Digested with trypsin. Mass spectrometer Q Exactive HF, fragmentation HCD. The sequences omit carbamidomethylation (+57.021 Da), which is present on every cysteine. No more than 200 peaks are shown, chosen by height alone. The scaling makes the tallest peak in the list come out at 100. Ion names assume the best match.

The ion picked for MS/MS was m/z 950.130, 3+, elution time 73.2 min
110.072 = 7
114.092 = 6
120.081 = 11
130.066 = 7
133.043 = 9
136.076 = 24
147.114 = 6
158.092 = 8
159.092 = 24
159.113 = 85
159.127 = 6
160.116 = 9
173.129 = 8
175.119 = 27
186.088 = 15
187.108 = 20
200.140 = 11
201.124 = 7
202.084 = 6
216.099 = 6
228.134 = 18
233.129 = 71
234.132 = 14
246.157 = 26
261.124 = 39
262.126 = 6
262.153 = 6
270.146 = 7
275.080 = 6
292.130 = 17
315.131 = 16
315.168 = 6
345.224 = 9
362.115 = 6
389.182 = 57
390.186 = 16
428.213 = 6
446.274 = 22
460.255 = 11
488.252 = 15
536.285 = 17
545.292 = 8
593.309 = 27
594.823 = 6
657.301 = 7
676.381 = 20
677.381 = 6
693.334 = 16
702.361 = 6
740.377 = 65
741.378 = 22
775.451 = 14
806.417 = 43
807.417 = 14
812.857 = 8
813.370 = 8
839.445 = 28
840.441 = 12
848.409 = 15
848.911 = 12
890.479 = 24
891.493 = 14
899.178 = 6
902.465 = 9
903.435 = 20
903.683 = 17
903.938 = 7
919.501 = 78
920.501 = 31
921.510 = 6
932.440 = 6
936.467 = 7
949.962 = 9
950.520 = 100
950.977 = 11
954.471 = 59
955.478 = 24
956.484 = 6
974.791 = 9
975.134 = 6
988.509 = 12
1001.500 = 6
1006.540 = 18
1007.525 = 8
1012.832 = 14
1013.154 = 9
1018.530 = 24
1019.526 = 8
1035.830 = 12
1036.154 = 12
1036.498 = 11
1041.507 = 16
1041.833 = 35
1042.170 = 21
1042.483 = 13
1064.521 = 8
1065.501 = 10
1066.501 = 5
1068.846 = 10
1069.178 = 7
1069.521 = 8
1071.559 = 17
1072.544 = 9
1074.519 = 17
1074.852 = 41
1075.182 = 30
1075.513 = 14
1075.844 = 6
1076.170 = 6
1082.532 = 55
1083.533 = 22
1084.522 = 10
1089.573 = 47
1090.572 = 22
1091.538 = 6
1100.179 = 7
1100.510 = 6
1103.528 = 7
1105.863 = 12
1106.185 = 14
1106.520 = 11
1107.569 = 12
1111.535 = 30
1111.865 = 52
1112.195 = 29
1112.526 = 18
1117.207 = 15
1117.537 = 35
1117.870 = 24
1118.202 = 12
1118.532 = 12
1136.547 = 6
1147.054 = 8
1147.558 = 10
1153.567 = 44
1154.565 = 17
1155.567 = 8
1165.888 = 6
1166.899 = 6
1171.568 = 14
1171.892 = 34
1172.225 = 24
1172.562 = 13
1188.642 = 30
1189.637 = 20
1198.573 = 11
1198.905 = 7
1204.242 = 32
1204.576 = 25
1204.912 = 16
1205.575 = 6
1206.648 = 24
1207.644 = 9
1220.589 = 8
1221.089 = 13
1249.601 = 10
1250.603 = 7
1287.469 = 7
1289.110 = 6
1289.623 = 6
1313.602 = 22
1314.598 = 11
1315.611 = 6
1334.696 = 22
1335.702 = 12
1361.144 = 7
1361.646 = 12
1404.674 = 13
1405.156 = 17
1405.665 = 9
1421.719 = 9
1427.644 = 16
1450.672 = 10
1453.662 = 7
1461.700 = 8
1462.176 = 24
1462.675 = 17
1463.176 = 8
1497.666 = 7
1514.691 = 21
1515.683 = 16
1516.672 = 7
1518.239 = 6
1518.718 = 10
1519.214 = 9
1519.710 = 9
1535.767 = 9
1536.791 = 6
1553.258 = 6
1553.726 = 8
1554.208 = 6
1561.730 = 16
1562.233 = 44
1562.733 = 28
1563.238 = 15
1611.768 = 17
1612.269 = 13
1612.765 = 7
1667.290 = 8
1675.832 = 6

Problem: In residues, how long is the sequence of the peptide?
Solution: 25 residues.

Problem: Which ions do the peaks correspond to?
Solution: 175.119 -> y1 +R | 246.157 -> y2 +A | 345.224 -> y3 +V | 446.274 -> y4 +T | 593.309 -> y5 +M(+15.99) | 740.377 -> y6 +F | 839.445 -> y7 +V | 954.471 -> y8 +D | 1082.532 -> y9 +Q | 1153.567 -> y10 +A | 1313.602 -> y11 +C | 657.301 -> y11++ | 1427.644 -> y12 +N | 1514.691 -> y13 +S | 1147.054 -> y20++ | 186.088 -> b2 +NA | 315.131 -> b3 +E | 428.213 -> b4 +L | 693.334 -> b6 +QH | 806.417 -> b7 +L | 919.501 -> b8 +I | 460.255 -> b8++ | 1006.540 -> b9 +S | 1107.569 -> b10 +T | 1206.648 -> b11 +V | 1334.696 -> b12 +Q | 1535.767 -> b14 +SN | 848.409 -> b15++ +C | 676.381 -> y6-CH4SO | 775.451 -> y7-CH4SO | 890.479 -> y8-CH4SO | 936.467 -> y8-H2O | 1018.530 -> y9-CH4SO | 1064.521 -> y9-H2O | 1065.501 -> y9-NH3 | 1136.547 -> y10-NH3 | 1249.601 -> y11-CH4SO | 1450.672 -> y13-CH4SO | 1497.666 -> y13-NH3 | 812.857 -> y14-H2O++ | 902.465 -> b8-NH3 | 1089.573 -> b10-H2O | 545.292 -> b10-H2O++ | 1188.642 -> b11-H2O | 594.823 -> b11-H2O++ | 702.361 -> b13-H2O++ | 158.092 -> a2 | 173.129 -> internal IS-CO | 200.140 -> internal VQ-CO | 201.124 -> internal IS | 202.084 -> internal SN | 216.099 -> internal QS | 228.134 -> internal VQ | 275.080 -> internal NC | 315.168 -> internal VQS | 362.115 -> internal SNC | 110.072 -> immonium H | 120.081 -> immonium F | 133.043 -> immonium C(cam) | 677.381 -> y6-CH4SO iso1 | 741.378 -> y6 iso1 | 807.417 -> b7 iso1 | 848.911 -> b15++ iso1 | 920.501 -> b8 iso1 | 921.510 -> b8 iso2 | 955.478 -> y8 iso1 | 956.484 -> y8 iso2 | 1019.526 -> y9-CH4SO iso1 | 1066.501 -> y9-NH3 iso1 | 1083.533 -> y9 iso1 | 1090.572 -> b10-H2O iso1 | 1147.558 -> y20++ iso1 | 1154.565 -> y10 iso1 | 1155.567 -> y10 iso2 | 1189.637 -> b11-H2O iso1 | 1207.644 -> b11 iso1 | 1250.603 -> y11-CH4SO iso1 | 1314.598 -> y11 iso1 | 1315.611 -> y11 iso2 | 1335.702 -> b12 iso1 | 1515.683 -> y13 iso1

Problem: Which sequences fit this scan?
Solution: NAELQHLISTVQSNCAQDVFM(+15.99)TVAR (99%)

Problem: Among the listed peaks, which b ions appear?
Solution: b2, b3, b4, b6, b7, b8, b9, b10, b11, b12, b14 and b15.